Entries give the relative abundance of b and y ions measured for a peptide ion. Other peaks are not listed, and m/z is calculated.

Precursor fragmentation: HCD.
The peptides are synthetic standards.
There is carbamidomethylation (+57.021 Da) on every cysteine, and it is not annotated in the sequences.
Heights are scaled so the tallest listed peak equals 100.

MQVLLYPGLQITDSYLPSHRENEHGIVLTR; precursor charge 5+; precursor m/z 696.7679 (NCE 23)
175.119 1 y1+
260.106 21 b2+
359.175 14 b3+
389.251 1 y3+
398.245 1 y7++
472.259 12 b4+
488.319 1 y4+
548.957 7 y14+++
585.343 32 b5+
586.652 4 y15+++
641.006 6 y16+++
658.425 1 y6+
662.360 1 y11++
670.017 16 y17+++
708.359 32 y18+++
730.889 1 y12++
742.042 100 y19+++
748.406 29 b6+
774.406 3 y13++
779.736 49 y20+++
822.423 25 y21+++
822.932 12 y14++
860.117 2 y22+++
879.124 6 y23+++
879.474 9 y15++
902.480 12 b8+
911.475 15 y24+++
961.006 1 y16++
965.830 2 y25+++
1003.524 2 y26+++
1004.522 2 y17++
1015.565 4 b9+
1062.035 1 y18++
1112.559 2 y19++
1143.623 7 b10+
1256.707 1 b11+

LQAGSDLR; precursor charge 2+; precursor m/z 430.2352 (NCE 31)
175.119 9 y1+
242.150 20 b2+
245.635 1 y4++
274.145 1 y5++
288.203 25 y2+
309.664 1 y6++
313.187 2 b3+
373.693 1 y7++
403.230 6 y3+
490.262 3 y4+
547.283 26 y5+
618.321 100 y6+
746.379 7 y7+

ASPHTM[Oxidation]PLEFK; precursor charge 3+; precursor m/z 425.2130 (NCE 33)
147.113 74 y1+
159.076 75 b2+
294.181 100 y2+
317.184 13 y5++
423.224 19 y3+
509.755 49 y8++
536.308 8 y4+
558.281 50 y9++
633.361 56 y5+
780.396 8 y6+
881.444 30 y7+